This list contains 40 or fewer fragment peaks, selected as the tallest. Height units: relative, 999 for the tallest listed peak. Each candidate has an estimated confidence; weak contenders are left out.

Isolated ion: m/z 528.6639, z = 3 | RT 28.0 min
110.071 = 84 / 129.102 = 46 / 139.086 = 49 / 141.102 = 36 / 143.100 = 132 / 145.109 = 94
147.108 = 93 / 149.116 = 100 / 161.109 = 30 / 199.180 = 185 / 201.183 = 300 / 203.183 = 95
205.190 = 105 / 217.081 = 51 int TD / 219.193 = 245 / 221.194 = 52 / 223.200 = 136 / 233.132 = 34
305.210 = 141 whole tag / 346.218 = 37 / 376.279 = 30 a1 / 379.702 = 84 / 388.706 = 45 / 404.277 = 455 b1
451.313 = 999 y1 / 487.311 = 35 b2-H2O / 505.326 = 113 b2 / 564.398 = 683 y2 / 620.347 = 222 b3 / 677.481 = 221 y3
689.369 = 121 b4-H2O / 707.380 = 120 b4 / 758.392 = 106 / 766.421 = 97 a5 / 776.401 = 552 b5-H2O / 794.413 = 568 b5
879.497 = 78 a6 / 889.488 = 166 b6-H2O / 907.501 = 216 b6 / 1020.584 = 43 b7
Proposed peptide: (+304.21)-VTDSSIIIK(+304.21) (prob. 99%)
Monoisotopic mass: 1582.9755 Da | Cleavages seen: 8 of 8 | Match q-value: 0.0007 | Protein: F-box only protein 50 (F2X8D1) | Residues: 222-230 | Taxon: Ctenopharyngodon idella

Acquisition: Enzymatic digestion was performed using trypsin. Which instrument? Q Exactive.